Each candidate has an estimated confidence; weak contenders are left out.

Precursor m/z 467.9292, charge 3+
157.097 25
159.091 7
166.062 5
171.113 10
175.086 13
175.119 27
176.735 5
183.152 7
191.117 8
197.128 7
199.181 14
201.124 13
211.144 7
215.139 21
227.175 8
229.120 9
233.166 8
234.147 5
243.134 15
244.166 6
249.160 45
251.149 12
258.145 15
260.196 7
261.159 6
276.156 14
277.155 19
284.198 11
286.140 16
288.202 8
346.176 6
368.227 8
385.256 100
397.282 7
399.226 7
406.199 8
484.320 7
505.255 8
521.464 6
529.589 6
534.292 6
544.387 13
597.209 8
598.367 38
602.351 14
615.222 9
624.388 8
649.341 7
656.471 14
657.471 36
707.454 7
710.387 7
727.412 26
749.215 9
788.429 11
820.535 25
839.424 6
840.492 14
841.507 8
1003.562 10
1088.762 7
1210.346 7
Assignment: GVELYLENVPLR (99%)
PTMs: none | Theoretical neutral mass: 1400.7664 Da | Explained intensity: 38% | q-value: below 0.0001 | Protein: Phosphoribosylformylglycinamidine synthase subunit PurL (purL, O67691) | Location: 280-291 | Organism: Aquifex aeolicus
Marked peaks: b2 (157.097); y1 (175.119); a3 (258.145); b3 (286.140); y2 (288.202); y3-NH3 (368.227); y3 (385.256); b4 (399.226); internal-ELY (406.199); y4 (484.320); y5 (598.367); y6-NH3 (710.387); y6 (727.412); y7 (840.492); y8 (1003.562)

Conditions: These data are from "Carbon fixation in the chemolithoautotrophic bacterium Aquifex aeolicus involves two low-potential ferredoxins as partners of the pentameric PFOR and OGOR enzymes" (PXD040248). Taxon: Aquifex aeolicus. Conditions of this sample: strain: VF5; material: cells; medium: SME mineral medium with thiosulfate under H2/CO2; time: late exponential phase; extract: total protein extract (5% SDS), S-Trap digestion. The peptides come from proteins digested with trypsin. Instrument = Q Exactive; fragmentation = HCD.